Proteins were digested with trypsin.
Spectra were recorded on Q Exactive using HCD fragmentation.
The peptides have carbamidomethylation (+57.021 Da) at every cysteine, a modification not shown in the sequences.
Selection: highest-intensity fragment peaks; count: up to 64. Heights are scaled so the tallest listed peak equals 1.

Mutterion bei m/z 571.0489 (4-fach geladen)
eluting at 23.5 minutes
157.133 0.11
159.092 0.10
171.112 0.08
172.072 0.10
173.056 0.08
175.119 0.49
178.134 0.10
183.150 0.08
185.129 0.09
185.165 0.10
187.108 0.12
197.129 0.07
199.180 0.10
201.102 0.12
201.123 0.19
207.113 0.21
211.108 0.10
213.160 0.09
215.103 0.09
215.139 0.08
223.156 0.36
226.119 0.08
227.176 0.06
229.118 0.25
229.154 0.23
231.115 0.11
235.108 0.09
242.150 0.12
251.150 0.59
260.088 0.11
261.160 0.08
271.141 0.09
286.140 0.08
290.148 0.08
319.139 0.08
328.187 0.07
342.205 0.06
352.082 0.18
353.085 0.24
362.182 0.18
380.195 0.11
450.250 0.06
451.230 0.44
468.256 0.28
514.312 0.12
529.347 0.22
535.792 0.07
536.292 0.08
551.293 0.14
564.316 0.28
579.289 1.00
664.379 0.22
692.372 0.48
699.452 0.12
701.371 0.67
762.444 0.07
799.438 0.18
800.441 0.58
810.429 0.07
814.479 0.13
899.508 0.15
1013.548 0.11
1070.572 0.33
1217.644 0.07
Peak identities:
mz,ion
175.119,y1 +R
564.316,y4 +LFE
701.371,y5 +H
800.441,y6 +V
899.508,y7 +V
1013.548,y8 +N
1070.572,y9 +G
535.792,y9 2+
1217.644,y10 +F
251.150,b2 +HI
380.195,b3 +E
451.230,b4 +A
226.119,b4 2+
579.289,b5 +Q
290.148,b5 2+
692.372,b6 +I
362.182,b3-H2O
223.156,a2
551.293,a5
664.379,a6
171.112,int(LG)
172.072,int(GN)
173.056,int(GD)
199.180,int(IL-CO)
207.113,int(SF-CO)
227.176,int(IL)
235.108,int(SF)
242.150,int(QI)
260.088,int(GDS)
261.160,int(LF)
271.141,int(GNV)
286.140,int(LGD)
319.139,int(FGN)
536.292,y9 2+ iso1
What it could be:
* HIEAQILGDSFGNVVHLFER (confidence 0.99)
Chemical formula: C103H157N29O30 | Intensity explained: 67%